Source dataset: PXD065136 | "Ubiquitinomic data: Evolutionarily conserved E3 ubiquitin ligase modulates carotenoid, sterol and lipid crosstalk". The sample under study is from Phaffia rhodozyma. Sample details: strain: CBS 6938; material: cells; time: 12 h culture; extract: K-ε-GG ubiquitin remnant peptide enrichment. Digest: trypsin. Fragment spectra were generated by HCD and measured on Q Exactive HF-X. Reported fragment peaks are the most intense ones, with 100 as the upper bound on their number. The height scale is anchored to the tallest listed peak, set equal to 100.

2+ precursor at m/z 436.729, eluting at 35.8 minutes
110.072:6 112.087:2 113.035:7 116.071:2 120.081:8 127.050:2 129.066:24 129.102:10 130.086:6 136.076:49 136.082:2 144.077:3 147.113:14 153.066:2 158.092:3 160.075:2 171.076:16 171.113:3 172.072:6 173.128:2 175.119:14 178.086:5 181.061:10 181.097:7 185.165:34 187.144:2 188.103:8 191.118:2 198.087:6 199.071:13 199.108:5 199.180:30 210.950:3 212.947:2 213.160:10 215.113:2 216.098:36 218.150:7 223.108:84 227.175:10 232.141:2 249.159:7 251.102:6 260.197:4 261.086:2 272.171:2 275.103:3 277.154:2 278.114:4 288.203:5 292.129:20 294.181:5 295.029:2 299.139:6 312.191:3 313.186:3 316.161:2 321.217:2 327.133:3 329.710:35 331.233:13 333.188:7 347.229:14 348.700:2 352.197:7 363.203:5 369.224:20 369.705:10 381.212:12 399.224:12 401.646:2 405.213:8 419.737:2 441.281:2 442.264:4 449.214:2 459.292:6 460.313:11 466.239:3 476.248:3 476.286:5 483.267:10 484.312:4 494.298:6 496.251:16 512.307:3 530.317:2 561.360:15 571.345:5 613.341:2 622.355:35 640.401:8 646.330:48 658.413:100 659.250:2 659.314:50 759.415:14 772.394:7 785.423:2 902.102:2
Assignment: SYYQLAK (firm, 99%)
Mods: none; Molecular formula: C41H61N9O12; Monoisotopic mass: 871.4440 Da; Backbone bonds with an ion: 6 of 6; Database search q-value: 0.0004; Protein's organism: Phaffia rhodozyma; Stretches of unproven order: none
Annotation: 223.108 [a2], 136.076 [imm Y], 622.355 [y5], 147.113 [y1], 331.233 [y3], 129.102 [y1-H2O], 405.213 [internal YQL], 218.150 [y2], 251.102 [b2], 459.292 [y4], 130.086 [y1-NH3], 442.264 [y4-NH3], 476.248 [internal YQLA], 313.186 [internal QLA], 441.281 [y4-H2O], 785.423 [y6]
Further peaks fit a co-eluting peptide: VLYYTGR, 2+, precursor 436.24. Ions: 175.119 [y1], 213.160 [b2], 232.141 [y2], 333.188 [y3], 496.251 [y4], 659.314 [y5], 772.394 [y6]